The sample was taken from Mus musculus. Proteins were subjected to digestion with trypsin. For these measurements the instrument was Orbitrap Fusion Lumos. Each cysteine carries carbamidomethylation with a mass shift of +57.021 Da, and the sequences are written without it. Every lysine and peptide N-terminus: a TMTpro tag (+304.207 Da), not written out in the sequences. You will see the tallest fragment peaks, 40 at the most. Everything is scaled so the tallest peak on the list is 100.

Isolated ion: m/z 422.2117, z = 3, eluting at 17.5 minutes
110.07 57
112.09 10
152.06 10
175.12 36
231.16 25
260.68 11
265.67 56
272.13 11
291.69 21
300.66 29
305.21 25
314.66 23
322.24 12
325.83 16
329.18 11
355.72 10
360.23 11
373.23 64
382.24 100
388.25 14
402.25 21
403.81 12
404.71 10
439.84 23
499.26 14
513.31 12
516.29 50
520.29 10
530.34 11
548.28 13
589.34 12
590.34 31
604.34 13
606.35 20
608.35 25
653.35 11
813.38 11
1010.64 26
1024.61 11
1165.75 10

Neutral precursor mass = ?
1263.613 Da, calculated as (m/z − 1.00728) × 3.

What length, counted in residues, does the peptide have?
It has 7 residues.

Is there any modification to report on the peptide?
Yes. The peptide carries the following: oxidation on M1.

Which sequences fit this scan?
M[Oxidation]CHNINR
Match probability: 99%

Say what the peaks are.
Imm-H at 110.07, Imm-R-NH3 at 112.09, y(1) at 175.12, y(2)-NH3 at 272.13, cleaved tag at 305.21, y(3) at 402.25, y(4)-NH3 at 499.26, y(4) at 516.29, b(2)-CH4SO at 548.28, y(5) at 653.35, y(6) at 813.38

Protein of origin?
GMP synthase [glutamine-hydrolyzing] (Gmps, Q3THK7), residues 553 to 559.

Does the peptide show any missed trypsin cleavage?
No site was missed.

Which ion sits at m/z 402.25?
m/z 402.25 represents y(3), namely the last 3 residues (INR), charge 1+.